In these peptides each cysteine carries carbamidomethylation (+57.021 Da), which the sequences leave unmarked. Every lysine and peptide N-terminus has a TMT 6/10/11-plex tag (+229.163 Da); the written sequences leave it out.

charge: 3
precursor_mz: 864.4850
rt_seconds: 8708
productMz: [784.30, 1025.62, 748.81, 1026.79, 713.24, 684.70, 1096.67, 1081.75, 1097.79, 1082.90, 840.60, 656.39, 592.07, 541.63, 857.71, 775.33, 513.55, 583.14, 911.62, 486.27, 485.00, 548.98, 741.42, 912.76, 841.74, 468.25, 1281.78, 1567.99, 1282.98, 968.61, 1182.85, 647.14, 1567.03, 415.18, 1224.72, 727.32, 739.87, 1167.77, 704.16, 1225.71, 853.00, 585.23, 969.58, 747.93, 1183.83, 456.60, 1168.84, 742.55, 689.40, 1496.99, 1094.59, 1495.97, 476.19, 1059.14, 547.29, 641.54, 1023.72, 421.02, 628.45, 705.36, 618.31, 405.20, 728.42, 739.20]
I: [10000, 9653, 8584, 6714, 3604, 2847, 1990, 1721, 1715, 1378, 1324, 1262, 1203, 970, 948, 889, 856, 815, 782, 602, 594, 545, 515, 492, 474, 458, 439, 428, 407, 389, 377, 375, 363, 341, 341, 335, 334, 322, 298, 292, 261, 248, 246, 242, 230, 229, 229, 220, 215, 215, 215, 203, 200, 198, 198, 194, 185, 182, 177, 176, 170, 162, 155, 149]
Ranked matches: {"VALDIVAGLTQGGAAPAPAAAAATER": 0.99}
Chemical formula: C110[13C]4H192N31[15N]O36
Precursor error: +1.9 ppm
Matched intensity: 88%
Taxon: Paratrimastix pyriformis
Ion assignments: 513.55 [y11++ or b3] | 541.63 [b9++] | 548.98 [y12++] | 592.07 [b10++] | 628.45 [b4] | 684.70 [b12++] | 689.40 [y7] | 704.16 [b13-H2O++] | 713.24 [b13++] | 741.42 [b5] | 742.55 [b5 isotope] | 748.81 [b14++] | 775.33 [b15-H2O++] | 784.30 [b15++] | 840.60 [b6] | 841.74 [b6 isotope] | 857.71 [y9] | 911.62 [b7] | 912.76 [b7 isotope] | 968.61 [b8] | 969.58 [b8 isotope] | 1025.62 [y11] | 1026.79 [y11 isotope] | 1081.75 [b9] | 1082.90 [b9 isotope] | 1096.67 [y12] | 1097.79 [y12 isotope] | 1167.77 [y13] | 1168.84 [y13 isotope] | 1182.85 [b10] | 1183.83 [b10 isotope] | 1224.72 [y14] | 1225.71 [y14 isotope] | 1281.78 [y15] | 1495.97 [b14] | 1496.99 [b14 isotope] | 1567.03 [b15] | 1567.99 [b15 isotope]

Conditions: Sampled organism(s): Paratrimastix pyriformis. The sample: material: cells; tmt channels: differential centrifugation subcellular fractions (LOPIT). The proteins were cleaved with trypsin. These are CID spectra acquired on Orbitrap Fusion. Fragment m/z values are accurate only to about 0.5.